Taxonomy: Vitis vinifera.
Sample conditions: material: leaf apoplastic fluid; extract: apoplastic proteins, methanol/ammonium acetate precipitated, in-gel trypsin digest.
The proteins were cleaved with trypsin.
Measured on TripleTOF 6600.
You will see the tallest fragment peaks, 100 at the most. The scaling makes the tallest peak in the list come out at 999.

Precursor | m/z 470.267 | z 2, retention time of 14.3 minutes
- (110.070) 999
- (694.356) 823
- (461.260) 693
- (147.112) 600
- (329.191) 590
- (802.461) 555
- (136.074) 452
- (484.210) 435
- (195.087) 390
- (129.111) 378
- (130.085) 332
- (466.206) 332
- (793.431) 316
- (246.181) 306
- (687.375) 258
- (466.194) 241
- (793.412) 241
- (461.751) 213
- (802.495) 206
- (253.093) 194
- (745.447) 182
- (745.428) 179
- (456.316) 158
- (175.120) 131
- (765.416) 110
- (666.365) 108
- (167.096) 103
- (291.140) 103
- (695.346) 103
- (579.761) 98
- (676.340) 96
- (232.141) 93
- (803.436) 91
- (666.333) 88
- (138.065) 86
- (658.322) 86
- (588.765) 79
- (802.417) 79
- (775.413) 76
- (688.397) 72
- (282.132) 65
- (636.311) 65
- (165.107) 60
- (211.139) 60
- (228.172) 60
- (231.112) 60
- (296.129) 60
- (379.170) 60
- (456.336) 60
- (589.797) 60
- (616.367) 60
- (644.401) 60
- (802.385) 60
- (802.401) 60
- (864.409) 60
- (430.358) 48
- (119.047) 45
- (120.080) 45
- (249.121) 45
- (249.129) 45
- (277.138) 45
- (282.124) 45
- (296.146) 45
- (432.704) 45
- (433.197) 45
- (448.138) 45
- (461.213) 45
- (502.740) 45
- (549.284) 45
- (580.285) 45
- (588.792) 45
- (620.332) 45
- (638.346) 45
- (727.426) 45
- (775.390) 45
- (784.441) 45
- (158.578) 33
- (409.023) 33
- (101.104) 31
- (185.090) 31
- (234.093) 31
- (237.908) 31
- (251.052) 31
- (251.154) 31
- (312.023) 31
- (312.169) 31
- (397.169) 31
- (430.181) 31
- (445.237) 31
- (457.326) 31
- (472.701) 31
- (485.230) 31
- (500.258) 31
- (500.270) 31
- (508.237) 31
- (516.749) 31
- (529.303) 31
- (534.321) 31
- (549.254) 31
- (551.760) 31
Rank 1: HGTTSPLVK, 99%
Modifications: none
Elemental formula: C41H70N12O13
Calculated mass: 938.5185 Da
Bond coverage: 8 of 8
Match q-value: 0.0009
Precursor neutral mass: 938.519 Da
Order not fixed by the main ion series: none
Fragment matches:
- H immonium, 110.070
- b7, 694.356
- prec-H2O++, 461.260
- y1, 147.112
- y8, 802.461
- b5, 484.210
- b2, 195.087
- y1-NH3, 130.085
- b5-H2O, 466.206
- y2, 246.181
- b8, 793.412
- prec-NH3++, 461.751
- y7, 745.447
- y4, 456.316
- a8, 765.416
- a2, 167.096
- b6++, 291.140
- b7-H2O, 676.340
- b8-H2O, 775.413
- b6-H2O++, 282.132
- y2-H2O, 228.172
- b3, 296.129
- b4-H2O, 379.170
- y6, 644.401
- y7-H2O, 727.426
- y8-H2O, 784.441
- K immonium, 101.104
- internal SP, 185.090
- b4, 397.169
- y4 iso1, 457.326